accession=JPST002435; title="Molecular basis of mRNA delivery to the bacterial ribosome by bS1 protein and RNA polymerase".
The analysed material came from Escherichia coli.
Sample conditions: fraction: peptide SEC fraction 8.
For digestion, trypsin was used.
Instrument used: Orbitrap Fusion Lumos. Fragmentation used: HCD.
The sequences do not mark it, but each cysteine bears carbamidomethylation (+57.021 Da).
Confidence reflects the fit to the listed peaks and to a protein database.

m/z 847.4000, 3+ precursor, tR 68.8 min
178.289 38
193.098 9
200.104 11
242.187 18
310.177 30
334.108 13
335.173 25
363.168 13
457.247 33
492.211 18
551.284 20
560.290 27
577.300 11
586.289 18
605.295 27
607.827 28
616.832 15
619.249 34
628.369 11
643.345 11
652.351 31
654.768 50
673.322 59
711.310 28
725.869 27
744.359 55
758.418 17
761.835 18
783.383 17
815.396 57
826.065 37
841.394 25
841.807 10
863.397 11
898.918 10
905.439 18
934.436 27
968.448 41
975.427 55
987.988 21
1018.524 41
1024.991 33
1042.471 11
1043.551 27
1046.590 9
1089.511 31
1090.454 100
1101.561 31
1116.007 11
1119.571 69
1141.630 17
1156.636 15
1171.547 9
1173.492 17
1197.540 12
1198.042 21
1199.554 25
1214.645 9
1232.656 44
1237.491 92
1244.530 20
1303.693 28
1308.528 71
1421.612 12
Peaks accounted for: 310.177 [y2], 457.247 [y3], 586.289 [y4], 673.322 [y5], 744.359 [y6], 815.396 [y7], 975.427 [y8], 1090.454 [y9], 1237.491 [y10], 619.249 [y10²⁺], 1308.528 [y11], 654.768 [y11²⁺], 1421.612 [y12], 711.310 [y12²⁺], 761.835 [y13²⁺], 968.448 [y17²⁺], 1024.991 [y18²⁺], 1089.511 [y19²⁺], 1199.554 [y21²⁺], 200.104 [b3], 363.168 [b4], 492.211 [b5], 605.295 [b6], 905.439 [b9], 1018.524 [b10], 1119.571 [b11], 560.290 [b11²⁺], 1232.656 [b12], 616.832 [b12²⁺], 1303.693 [b13], 652.351 [b13²⁺], 725.869 [b14²⁺], 783.383 [b15²⁺], 863.397 [b16²⁺], 898.918 [b17²⁺], 934.436 [b18²⁺], 1042.471 [b20²⁺], 1116.007 [b21²⁺], 1197.540 [b22²⁺], 1173.492 [y10-CH4SO], 1244.530 [y11-CH4SO], 1101.561 [b11-H2O], 551.284 [b11-H2O²⁺], 1214.645 [b12-H2O], 607.827 [b12-H2O²⁺], 643.345 [b13-H2O²⁺], 335.173 [a4], 577.300 [a6], 826.065 [parent-CH4SO³⁺], 841.394 [parent-H2O³⁺], 334.108 [internal AM[+15.9949]D], 1198.042 [b22²⁺ 13C]
Candidate: AAGYELGKDITLAM[+15.9949]DCAASEFYK
P(correct): 0.99
Mods: oxidation on M14
Chemical formula: C111H170N26O38S2
Explained intensity: 89%
Measured neutral mass: 2539.178 Da
Order taken from the database: G7-D9